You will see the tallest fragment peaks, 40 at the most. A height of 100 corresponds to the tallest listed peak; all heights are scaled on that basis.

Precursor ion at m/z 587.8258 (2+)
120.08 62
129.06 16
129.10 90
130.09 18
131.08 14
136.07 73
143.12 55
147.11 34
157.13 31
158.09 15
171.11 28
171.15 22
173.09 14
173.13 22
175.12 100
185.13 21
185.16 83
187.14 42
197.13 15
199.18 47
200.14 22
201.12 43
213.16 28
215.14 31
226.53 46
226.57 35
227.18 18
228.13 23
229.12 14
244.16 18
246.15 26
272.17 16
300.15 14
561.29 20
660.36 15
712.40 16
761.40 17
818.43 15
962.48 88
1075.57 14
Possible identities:
#1 VLGSGTVLDSAR (prob. 0.99)
Chemical formula: C49H87N15O18
Calculated monoisotopic mass: 1173.6354 Da
Cleavages seen: 8 of 11
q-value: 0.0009
Assignments: y1-NH3 at 158.09, y1 at 175.12, a2 at 185.16, b2 at 213.16, y2 at 246.15, y5 at 561.29, y6 at 660.36, y7 at 761.40, y8 at 818.43, y10 at 962.48, y11 at 1075.57

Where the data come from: The sample: material: tomb wall material. Protease for the digest: trypsin. Fragmentation: HCD; instrument: Orbitrap Exploris 480.